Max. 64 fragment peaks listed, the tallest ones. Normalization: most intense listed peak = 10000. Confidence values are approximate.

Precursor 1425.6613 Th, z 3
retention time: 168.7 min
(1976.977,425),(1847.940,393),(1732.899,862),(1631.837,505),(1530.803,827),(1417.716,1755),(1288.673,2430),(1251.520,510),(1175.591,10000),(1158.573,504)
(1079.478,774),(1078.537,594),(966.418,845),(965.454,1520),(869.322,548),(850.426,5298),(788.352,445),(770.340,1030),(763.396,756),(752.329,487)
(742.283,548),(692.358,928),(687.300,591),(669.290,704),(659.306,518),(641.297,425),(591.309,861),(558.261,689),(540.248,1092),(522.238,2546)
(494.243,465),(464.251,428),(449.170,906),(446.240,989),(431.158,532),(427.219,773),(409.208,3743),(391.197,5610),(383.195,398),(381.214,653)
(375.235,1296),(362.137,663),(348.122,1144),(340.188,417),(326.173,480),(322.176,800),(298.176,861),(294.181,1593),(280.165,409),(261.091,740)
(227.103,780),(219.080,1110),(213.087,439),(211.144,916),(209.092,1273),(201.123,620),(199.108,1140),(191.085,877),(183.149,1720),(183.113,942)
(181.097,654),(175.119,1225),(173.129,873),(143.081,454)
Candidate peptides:
1) EPISMETPIGDDEDSHLGDFIEDTTLELPLDSATSESLR - firm, 99%
Theoretical neutral mass: 4273.9584 Da
Mass error: +0.9 ppm
From protein: RNA polymerase sigma factor RpoD (rpoD, B4EW60)
Protein's organism: Proteus mirabilis
Neutral mass: 4273.962 Da
Annotation: 173.129 internal IS-28 | 175.119 y1 | 183.113 internal IS-18 | 183.149 internal PI-28 | 191.085 internal SM-28 | 199.108 a2 | 201.123 internal IS | 209.092 b2-18 | 211.144 internal PI | 219.080 internal SM | 227.103 b2 | 261.091 internal ME | 280.165 internal PIS-18 | 298.176 internal PIS | 322.176 b3-18 | 326.173 internal PLD | 340.188 b3 | 348.122 internal SME | 362.137 internal MET | 375.235 y3 | 383.195 internal PIGD | 409.208 b4-18 | 427.219 b4 | 449.170 internal SMET | 540.248 b5-18 | 558.261 b5 | 591.309 y5 | 659.306 a6 | 669.290 b6-18 | 687.300 b6 | 692.358 y6 | 763.396 y7 | 770.340 b7-18 | 788.352 b7 | 850.426 y8 | 965.454 y9 | 1078.537 y10 | 1158.573 y11-17 | 1175.591 y11 | 1288.673 y12 | 1417.716 y13 | 1530.803 y14 | 1631.837 y15 | 1732.899 y16 | 1847.940 y17 | 1976.977 y18

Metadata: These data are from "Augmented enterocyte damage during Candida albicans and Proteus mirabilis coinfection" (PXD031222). The study covers Candida albicans and Proteus mirabilis HI4320. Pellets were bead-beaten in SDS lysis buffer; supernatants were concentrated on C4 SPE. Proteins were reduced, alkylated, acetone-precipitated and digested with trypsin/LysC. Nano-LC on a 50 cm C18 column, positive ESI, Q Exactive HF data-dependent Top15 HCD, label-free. The sample: strain: HI4320; medium: KBM cell culture medium; treatment: none (unconditioned medium); time: 5 h. enzyme=trypsin. Data were collected on Q Exactive HF.